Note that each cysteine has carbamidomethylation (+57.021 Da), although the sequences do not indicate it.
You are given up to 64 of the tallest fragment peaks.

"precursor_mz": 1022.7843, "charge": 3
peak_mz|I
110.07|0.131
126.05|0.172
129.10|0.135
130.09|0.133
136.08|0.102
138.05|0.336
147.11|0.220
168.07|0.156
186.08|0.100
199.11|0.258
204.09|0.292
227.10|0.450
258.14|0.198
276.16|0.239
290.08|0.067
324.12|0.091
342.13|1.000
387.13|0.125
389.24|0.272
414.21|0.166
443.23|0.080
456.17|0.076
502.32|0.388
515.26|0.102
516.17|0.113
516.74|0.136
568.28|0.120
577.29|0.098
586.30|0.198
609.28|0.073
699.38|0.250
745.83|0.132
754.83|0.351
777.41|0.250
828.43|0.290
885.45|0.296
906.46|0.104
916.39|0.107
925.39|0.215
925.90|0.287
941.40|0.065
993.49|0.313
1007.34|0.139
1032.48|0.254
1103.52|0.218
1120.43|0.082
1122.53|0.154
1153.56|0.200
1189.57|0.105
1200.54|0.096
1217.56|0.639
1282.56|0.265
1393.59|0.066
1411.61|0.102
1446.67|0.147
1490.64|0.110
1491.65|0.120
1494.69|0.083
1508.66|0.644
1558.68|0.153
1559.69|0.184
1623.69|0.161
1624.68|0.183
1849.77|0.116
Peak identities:
147.11,y1 +K
276.16,y2 +E
389.24,y3 +L
502.32,y4 +L
777.41,y6 +GW[+31.9898]
906.46,y7 +E
993.49,y8 +S
1122.53,y9 +E
1282.56,y10 +C
1411.61,y11 +E
1508.66,y12 +P
754.83,y12++
1623.69,y13 +D
1849.77,y15 +PE
925.39,y15++
414.21,b3 +YLH
515.26,b4 +T
586.30,b5 +A
699.38,b6 +L
828.43,b7 +E
885.45,b8 +G
443.23,b8++
1032.48,b9 +M[+15.9949]
516.74,b9++
1103.52,b10 +A
1217.56,b11 +N
609.28,b11++
1558.68,b14 +PED
129.10,y1-H2O
130.09,y1-NH3
258.14,y2-H2O
1393.59,y11-H2O
1490.64,y12-H2O
745.83,y12-H2O++
916.39,y15-H2O++
568.28,b5-H2O
1153.56,b11-CH4SO
1200.54,b11-NH3
1494.69,b14-CH4SO
1189.57,a11
199.11,int(PE-CO)
227.10,int(PE)
290.08,int(EC)
324.12,int(PED-H2O)
342.13,int(PED)
387.13,int(PEC)
456.17,int(NPED)
516.17,int(PECE)
110.07,H immonium
136.08,Y immonium
925.90,y15++ M+1
1491.65,y12-H2O M+1
1559.69,b14 M+1
1624.68,y13 M+1
Match: YLHTALEGM[+15.9949]ANPEDPECESEGW[+31.9898]LLEK
Posterior probability: 90%
Modifications: oxidation on M9 and dioxidation on W22 | Elemental formula: C131H196N32O49S2 | Calculated monoisotopic mass: 3065.3270 Da | Error: +1.3 ppm | Cleavages seen: 21 of 25 | Source protein: Peripherin-2 (PRPH2, P17810) | Protein positions: 285-310

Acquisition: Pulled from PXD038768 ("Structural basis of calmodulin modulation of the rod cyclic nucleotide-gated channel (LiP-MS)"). Sample organism: Bos taurus. Recorded for this sample: material: rod outer segment membranes. Digestion was done with trypsin. Data were collected with HCD fragmentation on Orbitrap Exploris 480.